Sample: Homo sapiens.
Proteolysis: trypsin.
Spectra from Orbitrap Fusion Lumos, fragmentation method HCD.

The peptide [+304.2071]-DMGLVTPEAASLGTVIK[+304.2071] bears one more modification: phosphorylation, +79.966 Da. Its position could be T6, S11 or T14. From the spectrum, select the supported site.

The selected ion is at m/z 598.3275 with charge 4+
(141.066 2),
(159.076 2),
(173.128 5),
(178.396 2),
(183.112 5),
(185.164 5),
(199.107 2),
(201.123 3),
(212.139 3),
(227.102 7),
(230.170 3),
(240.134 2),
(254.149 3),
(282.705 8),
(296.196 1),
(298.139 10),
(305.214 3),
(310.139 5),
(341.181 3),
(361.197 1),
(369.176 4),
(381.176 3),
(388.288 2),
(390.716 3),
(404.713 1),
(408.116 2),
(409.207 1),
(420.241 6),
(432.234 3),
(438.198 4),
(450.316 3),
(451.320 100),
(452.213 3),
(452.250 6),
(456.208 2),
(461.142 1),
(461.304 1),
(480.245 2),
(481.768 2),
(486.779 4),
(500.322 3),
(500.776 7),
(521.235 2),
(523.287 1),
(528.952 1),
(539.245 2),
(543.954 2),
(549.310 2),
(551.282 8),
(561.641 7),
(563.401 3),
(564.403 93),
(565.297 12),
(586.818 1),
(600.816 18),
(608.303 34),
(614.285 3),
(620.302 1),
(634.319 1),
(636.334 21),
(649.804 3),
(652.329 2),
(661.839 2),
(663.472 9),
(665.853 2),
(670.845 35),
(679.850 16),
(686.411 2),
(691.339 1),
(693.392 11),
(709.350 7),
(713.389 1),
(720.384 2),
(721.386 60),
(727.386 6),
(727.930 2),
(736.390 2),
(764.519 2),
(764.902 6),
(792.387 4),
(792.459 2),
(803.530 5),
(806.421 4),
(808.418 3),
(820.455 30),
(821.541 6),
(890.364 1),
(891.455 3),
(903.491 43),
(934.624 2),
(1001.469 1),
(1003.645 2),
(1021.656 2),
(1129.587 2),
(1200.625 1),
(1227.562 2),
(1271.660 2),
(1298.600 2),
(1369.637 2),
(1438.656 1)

Take y7 at 1021.656, b8 at 1227.562 and b10 at 1369.637: this evidence fits T6 and not S11. Placement on T6 fits y4 at 764.519, y5 at 821.541 and y7 at 1021.656; placement on T14 does not. T6 is the site: [+304.2071]-DMGLVT[+79.9663]PEAASLGTVIK[+304.2071].

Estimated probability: 0.99
What each peak is:
451.320	y1
564.403	y2
282.705	y2++
663.472	y3
764.519	y4
821.541	y5
934.624	y6
1021.656	y7
420.241	b1
551.282	b2
608.303	b3
721.386	b4
820.455	b5
1001.469	b6
1227.562	b8
1298.600	b9
1369.637	b10
803.530	y5-H2O
1003.645	y7-H2O
686.411	y11-H2O++
903.491	b6-H3PO4
1129.587	b8-H3PO4
1200.625	b9-H3PO4
1271.660	b10-H3PO4
1438.656	b11-H2O
523.287	a2
693.392	a4
792.459	a5
141.066	int(AS-H2O)
159.076	int(AS)
173.128	int(SL-CO)
183.112	int(SL-H2O)
199.107	int(PE-CO)
201.123	int(SL)
227.102	int(PE)
298.139	int(PEA)
369.176	int(PEAA)
408.116	int(T[+79.9663]PE)
456.208	int(PEAAS)
305.214	intact tag